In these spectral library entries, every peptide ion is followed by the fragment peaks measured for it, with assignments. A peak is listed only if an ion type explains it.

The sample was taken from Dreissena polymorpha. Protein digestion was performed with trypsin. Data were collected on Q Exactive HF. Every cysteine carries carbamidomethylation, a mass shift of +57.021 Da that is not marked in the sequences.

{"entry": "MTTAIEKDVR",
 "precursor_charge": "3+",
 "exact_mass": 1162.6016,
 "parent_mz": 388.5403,
 "masses": [84.045, 84.081, 86.097, 102.055, 104.053, 145.098, 157.133, 158.093, 173.093, 175.107, 175.121, 185.092, 185.128, 203.103, 205.100, 233.096, 250.644, 256.129, 274.139, 274.187, 314.677, 323.677, 373.172, 380.223, 415.740, 466.264, 486.256, 516.793, 517.311, 628.338, 646.353, 759.436, 830.477],
 "heights": [9.6, 13.5, 38.5, 9.7, 59.1, 11.6, 11.9, 1.6, 8.6, 6.6, 16.5, 18.0, 2.1, 9.5, 10.8, 4.7, 1.6, 13.9, 3.3, 100.0, 5.3, 1.5, 2.7, 7.6, 4.8, 5.4, 2.1, 4.3, 15.9, 4.8, 30.8, 23.1, 19.3],
 "annotation": ["imm(E-H2O)", "imm(K-NH3)", "imm(L/I)", "imm(E)", "imm(M)", "internal TA-CO", "internal AI-CO", "y1-NH3", "internal TA", "internal TT-CO", "y1", "internal TT-H2O", "internal AI", "internal TT", "a2", "b2", "y4-NH3(2+)", "internal TTA-H2O", "internal TTA", "y2", "y5-H2O(2+)", "y5(2+)", "internal EKD", "y6(2+)", "y7(2+)", "y8(2+)", "internal IEKD", "y9(2+)", "y4", "y5-H2O", "y5", "y6", "y7"]}
Chance of being right: 0.99

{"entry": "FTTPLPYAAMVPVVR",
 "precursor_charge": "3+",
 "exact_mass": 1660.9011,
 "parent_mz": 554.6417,
 "masses": [120.081, 136.076, 158.093, 169.134, 171.113, 175.090, 175.119, 183.149, 197.128, 199.107, 203.086, 211.144, 221.128, 231.113, 233.128, 235.658, 249.123, 257.161, 261.123, 274.121, 274.188, 294.180, 296.197, 312.191, 328.168, 332.160, 373.256, 403.198, 429.214, 447.228, 452.299, 453.282, 470.309, 532.312, 534.238, 542.299, 560.309, 569.378, 613.333, 639.351, 657.360, 700.418, 771.454, 820.421, 842.492, 873.446, 891.459, 944.484, 962.494, 1005.563, 1102.613],
 "heights": [17.9, 19.4, 1.2, 8.2, 1.8, 3.3, 17.7, 7.6, 11.0, 1.2, 5.3, 4.6, 6.3, 13.6, 14.2, 15.0, 3.5, 10.4, 13.1, 1.7, 6.3, 3.4, 4.9, 3.4, 1.0, 20.1, 8.1, 12.5, 3.1, 1.6, 1.1, 11.5, 100.0, 3.0, 3.0, 5.8, 6.7, 26.6, 3.5, 1.5, 1.8, 26.9, 22.2, 3.5, 19.5, 1.0, 1.7, 1.7, 1.4, 6.1, 7.4],
 "annotation": ["imm(F)", "imm(Y)", "y1-NH3", "internal VP-CO", "internal TP-CO", "internal AM-CO", "y1", "internal PL-CO", "internal VP", "internal TP", "internal AM", "internal PL", "a2", "b2-H2O", "internal PY-CO", "y4(2+)", "b2", "y2-NH3", "internal PY", "internal AAM", "y2", "internal TPL-H2O", "internal VPV", "internal TPL", "internal MVP", "b3-H2O", "y3", "internal PYAA", "b4-H2O", "b4", "y4-H2O", "y4-NH3", "y4", "a5", "internal PYAAM", "b5-H2O", "b5", "y5", "internal PLPYAA", "b6-H2O", "b6", "y6", "y7", "b7", "y8", "b8-H2O", "b8", "b9-H2O", "b9", "y9", "y10"]}
Chance of being right: 0.99

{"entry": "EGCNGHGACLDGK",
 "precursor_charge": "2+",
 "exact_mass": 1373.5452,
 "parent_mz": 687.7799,
 "masses": [110.072, 129.103, 130.087, 133.043, 147.113, 186.123, 204.134, 275.078, 319.160, 592.281, 678.771, 720.338, 857.386, 914.417],
 "heights": [27.2, 65.4, 8.9, 36.3, 15.4, 10.9, 100.0, 8.7, 36.1, 10.7, 9.3, 43.7, 14.2, 10.4],
 "annotation": ["imm(H)", "y1-H2O", "y1-NH3", "imm(C(cam))", "y1", "y2-H2O", "y2", "internal CN", "y3", "y5", "p-H2O(2+)", "y7", "y8", "y9"]}
Chance of being right: 0.99

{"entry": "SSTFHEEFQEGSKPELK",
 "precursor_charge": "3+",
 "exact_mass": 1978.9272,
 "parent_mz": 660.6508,
 "masses": [147.077, 147.113, 175.071, 199.108, 216.134, 227.103, 239.113, 242.187, 249.097, 258.110, 260.197, 267.109, 285.135, 371.230, 379.723, 386.184, 435.238, 468.282, 486.293, 499.762, 500.262, 515.223, 532.251, 543.223, 560.248, 614.395, 671.280, 689.289, 701.420, 758.442, 779.376, 779.872, 800.313, 818.333, 852.908, 869.471, 887.483, 937.402, 947.397, 965.388, 998.524, 1093.462, 1366.546],
 "heights": [25.6, 51.6, 8.6, 7.8, 7.1, 45.9, 8.2, 8.5, 6.3, 33.6, 72.8, 44.1, 15.8, 6.3, 15.7, 7.5, 6.4, 17.7, 100.0, 5.8, 5.9, 15.5, 16.5, 16.5, 16.4, 6.6, 8.0, 39.5, 6.8, 55.5, 6.7, 8.2, 16.3, 62.4, 6.7, 14.8, 42.4, 6.1, 6.5, 31.2, 19.8, 22.2, 5.9],
 "annotation": ["a2", "y1", "b2", "internal PE-CO", "internal SK", "internal PE", "internal HE-CO", "y2-H2O", "internal HE-H2O", "b3-H2O", "y2", "internal HE", "internal FH", "y3-H2O", "y7(2+)", "internal TFH", "y8-H2O(2+)", "y4-H2O", "y4", "y9-NH3(2+)", "y9-NH3(2+) M+1", "internal TFHE", "a5", "internal FHEE", "b5", "y5", "b6-H2O", "b6", "y6", "y7", "y13(2+)", "y13(2+) M+1", "b7-H2O", "b7", "y14(2+)", "y8-H2O", "y8", "a8", "b8-H2O", "b8", "y9-NH3", "b9", "b12"]}
Chance of being right: 0.99

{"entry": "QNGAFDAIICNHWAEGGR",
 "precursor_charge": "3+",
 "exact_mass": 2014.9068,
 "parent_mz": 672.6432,
 "masses": [157.134, 158.092, 159.092, 175.119, 185.129, 187.070, 225.097, 226.082, 232.139, 243.108, 263.102, 274.121, 282.118, 283.103, 289.161, 300.157, 334.139, 353.156, 354.139, 406.694, 412.142, 418.204, 489.240, 501.202, 535.216, 543.730, 591.760, 600.268, 615.250, 648.304, 656.813, 666.634, 666.979, 675.321, 686.289, 692.326, 692.834, 749.849, 799.379, 812.375, 823.385, 912.459, 926.421, 1069.428, 1086.454, 1182.513, 1187.517, 1199.538, 1312.628, 1383.650],
 "heights": [7.6, 13.6, 19.0, 22.1, 14.3, 8.9, 16.5, 50.7, 5.7, 19.3, 34.2, 5.5, 7.2, 85.5, 47.2, 7.6, 43.2, 7.0, 34.4, 8.6, 5.7, 22.0, 68.0, 5.6, 13.4, 28.8, 7.4, 48.8, 21.7, 6.5, 16.8, 6.2, 6.2, 81.5, 21.1, 17.9, 19.0, 16.9, 23.6, 42.1, 15.3, 6.0, 33.3, 17.4, 100.0, 16.0, 6.0, 69.4, 15.2, 6.0],
 "annotation": ["internal AI-CO", "y1-NH3", "imm(W)", "y1", "internal AI", "internal DA", "b2-H2O", "b2-NH3", "y2", "b2", "internal FD", "internal IC", "b3-H2O", "b3-NH3", "y3", "internal DAI", "internal AFD", "b4-H2O", "b4-NH3", "y7(2+)", "internal CNH", "y4", "y5", "b5-NH3", "y9-NH3(2+)", "y9(2+)", "y10-NH3(2+)", "y10(2+)", "b6-H2O", "y11-NH3(2+)", "y11(2+)", "p-H2O(3+)", "p-NH3(3+)", "y6", "b7-H2O", "y12(2+)", "y12(2+) M+1", "y13(2+)", "b8-H2O", "y7", "y14(2+)", "b9-H2O", "y8", "y9-NH3", "y9", "y10-NH3", "b11-NH3", "y10", "y11", "y12"]}
Chance of being right: 0.99